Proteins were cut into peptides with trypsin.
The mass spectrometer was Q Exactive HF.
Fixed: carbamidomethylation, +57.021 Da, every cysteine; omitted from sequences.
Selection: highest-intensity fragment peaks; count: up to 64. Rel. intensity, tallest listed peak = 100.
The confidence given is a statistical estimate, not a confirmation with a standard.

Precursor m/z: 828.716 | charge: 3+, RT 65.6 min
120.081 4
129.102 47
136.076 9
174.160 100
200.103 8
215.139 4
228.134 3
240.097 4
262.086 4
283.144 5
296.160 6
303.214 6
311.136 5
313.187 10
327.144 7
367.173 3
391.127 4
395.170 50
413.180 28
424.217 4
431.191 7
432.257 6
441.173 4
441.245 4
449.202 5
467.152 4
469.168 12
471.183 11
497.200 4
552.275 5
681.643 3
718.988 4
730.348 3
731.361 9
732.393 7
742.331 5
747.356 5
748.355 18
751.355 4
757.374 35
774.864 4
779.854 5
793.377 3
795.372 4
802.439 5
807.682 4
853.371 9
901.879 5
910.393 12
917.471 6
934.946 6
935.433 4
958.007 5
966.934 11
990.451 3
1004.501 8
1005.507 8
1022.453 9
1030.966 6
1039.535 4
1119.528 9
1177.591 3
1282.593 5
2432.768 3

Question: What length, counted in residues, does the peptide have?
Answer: Peptide length = 20 residues.

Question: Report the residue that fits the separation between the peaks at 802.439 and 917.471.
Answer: The two peaks differ by 115.032; this matches aspartate (D), residue mass 115.027.

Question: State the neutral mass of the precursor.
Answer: (m/z − 1.00728) × 3 = 2483.126 Da.

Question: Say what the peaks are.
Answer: 120.08 immonium F, 136.08 immonium Y, 296.16 b3, 303.21 y2, 313.19 internal LAQ, 391.13 internal NM[Oxidation]E, 424.22 b4, 432.26 y3, 441.25 internal LAQQ, 552.28 b5, 779.85 y12 2+, 802.44 y6, 853.37 y13 2+, 901.88 y14-NH3 2+, 910.39 y14 2+, 917.47 y7, 966.93 y15 2+, 1004.50 y8, 1005.51 y8 M+1, 1022.45 y16-NH3 2+, 1030.97 y16 2+, 1119.53 y9, 1282.59 y10

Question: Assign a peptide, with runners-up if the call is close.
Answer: [Gln->pyro-Glu]-QLAQQLNM[Oxidation]EFYDSDQEIEKR
Reliability: 99%

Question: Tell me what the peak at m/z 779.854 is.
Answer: Ion y12 2+ is the peak at m/z 779.854: the last 12 residues (EFYDSDQEIEKR), charge 2+.